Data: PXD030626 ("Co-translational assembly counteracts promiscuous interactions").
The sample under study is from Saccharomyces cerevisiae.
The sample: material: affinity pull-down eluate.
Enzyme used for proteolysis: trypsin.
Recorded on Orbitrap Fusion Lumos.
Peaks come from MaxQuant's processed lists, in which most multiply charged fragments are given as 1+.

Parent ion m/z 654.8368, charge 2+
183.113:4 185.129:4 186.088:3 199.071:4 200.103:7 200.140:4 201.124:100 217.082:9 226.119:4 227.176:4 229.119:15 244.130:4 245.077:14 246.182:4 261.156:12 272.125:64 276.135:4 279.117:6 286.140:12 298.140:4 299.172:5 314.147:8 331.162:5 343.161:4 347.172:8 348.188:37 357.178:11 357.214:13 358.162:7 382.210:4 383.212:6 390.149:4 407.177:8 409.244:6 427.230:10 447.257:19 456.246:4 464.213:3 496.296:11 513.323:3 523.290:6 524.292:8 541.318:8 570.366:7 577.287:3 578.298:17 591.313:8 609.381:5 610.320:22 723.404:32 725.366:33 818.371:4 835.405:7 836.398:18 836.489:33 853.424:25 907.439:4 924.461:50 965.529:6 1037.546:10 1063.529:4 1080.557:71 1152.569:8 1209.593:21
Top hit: VGDLAQFMVSNK (confidence 99%)
Mods: none
Matched intensity: 42%
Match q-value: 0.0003
Neutral mass: 1307.659 Da
Cleavage: one end was not made by the enzyme
Explained peaks: 244.130 [a3] | 261.156 [y2] | 272.125 [b3] | 286.140 [internal-GDL] | 331.162 [y3-17] | 347.172 [internal-AQF] | 348.188 [y3] | 357.178 [internal-GDLA] | 407.177 [internal-QFM] | 447.257 [y4] | 456.246 [b5] | 578.298 [y5] | 725.366 [y6] | 836.398 [y7-17] | 853.424 [y7] | 907.439 [y8-17] | 924.461 [y8] | 1037.546 [y9] | 1152.569 [y10] | 1209.593 [y11]